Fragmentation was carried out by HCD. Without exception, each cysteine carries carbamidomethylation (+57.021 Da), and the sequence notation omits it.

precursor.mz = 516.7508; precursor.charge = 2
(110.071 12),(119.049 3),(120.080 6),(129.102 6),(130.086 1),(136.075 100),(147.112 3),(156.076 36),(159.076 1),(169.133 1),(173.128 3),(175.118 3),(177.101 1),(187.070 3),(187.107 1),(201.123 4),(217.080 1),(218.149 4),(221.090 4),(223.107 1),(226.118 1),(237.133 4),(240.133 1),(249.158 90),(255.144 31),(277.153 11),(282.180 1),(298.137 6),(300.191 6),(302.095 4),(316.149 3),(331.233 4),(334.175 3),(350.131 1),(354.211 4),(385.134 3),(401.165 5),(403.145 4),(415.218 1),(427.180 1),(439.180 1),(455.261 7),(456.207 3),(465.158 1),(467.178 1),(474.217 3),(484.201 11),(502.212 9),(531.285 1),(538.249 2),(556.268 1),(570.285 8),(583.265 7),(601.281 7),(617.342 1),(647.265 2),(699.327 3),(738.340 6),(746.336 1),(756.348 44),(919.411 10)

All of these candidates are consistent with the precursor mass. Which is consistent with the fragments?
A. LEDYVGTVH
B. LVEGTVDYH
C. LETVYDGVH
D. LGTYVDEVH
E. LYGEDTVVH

Choose E, LYGEDTVVH.

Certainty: very strong
Marked peaks:
110.071  imm H
136.075  imm Y
156.076  y1
159.076  internal-GE-CO
173.128  internal-TV-CO
187.070  internal-GE
201.123  internal-TV
217.080  internal-DT
221.090  internal-YG
237.133  y2-H2O
249.158  a2
255.144  y2
277.153  b2
282.180  internal-TVV-H2O
298.137  internal-DTV-H2O
300.191  internal-TVV
302.095  internal-GED
316.149  internal-DTV
334.175  b3
350.131  internal-YGE
354.211  y3
403.145  internal-GEDT
415.218  internal-DTVV
455.261  y4
465.158  internal-YGED
570.285  y5
699.327  y6
738.340  y7-H2O
756.348  y7
919.411  y8